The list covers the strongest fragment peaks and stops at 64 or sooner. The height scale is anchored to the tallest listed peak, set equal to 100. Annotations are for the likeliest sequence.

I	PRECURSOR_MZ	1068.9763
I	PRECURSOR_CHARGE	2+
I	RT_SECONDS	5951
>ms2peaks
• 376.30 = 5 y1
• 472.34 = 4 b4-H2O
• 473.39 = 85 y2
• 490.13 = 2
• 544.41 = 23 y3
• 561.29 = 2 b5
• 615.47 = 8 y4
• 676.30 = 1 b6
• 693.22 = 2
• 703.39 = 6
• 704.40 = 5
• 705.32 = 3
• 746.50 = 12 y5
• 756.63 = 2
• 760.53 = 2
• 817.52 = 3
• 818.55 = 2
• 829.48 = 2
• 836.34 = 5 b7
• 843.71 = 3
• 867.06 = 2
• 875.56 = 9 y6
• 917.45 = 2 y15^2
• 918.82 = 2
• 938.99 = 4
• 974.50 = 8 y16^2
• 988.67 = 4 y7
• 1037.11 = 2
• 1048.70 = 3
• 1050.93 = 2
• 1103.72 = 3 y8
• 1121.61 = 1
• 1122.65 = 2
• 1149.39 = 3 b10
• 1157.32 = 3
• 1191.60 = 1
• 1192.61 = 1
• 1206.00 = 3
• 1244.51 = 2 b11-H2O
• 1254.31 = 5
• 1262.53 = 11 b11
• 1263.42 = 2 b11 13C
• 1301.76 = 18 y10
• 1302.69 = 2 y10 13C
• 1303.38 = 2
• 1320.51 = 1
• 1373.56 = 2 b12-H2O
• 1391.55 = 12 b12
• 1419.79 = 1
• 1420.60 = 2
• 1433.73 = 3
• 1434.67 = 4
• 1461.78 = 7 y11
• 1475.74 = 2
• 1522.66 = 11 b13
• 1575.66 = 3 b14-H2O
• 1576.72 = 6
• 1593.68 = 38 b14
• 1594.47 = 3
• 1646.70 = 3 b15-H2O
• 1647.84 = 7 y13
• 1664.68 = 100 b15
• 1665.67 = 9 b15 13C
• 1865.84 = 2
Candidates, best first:
1) [Acetyl]-M[Oxidation]NGEADC[Carbamidomethyl]PTDLEMAAPK[TMT6plex] | 99%
Formula: C84[13C]4H142N21[15N]O33S3 | Mass error: +0.2 ppm | Matched intensity: 82% | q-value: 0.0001 | Source protein: Nucleolar transcription factor 1 (UBTF, P17480) | Neutral mass: 2135.938 Da

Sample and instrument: Taxon: Homo sapiens. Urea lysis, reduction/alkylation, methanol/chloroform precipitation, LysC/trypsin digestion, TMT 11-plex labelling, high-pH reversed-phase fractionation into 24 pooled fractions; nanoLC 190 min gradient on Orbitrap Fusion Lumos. Conditions of this sample: run type: fraction series; strain: Jurkat; material: cells; health: T-cell acute lymphoblastic leukemia cell line; time: 4 hours; tmt channels: vehicle (DMSO) x3, ALV1 1 µM, ALV2 1 µM; fraction: 14. The digest was prepared with trypsin. Fragmentation: CID; instrument: Orbitrap Fusion Lumos. Expect fragment mass errors of up to 0.5 m/z.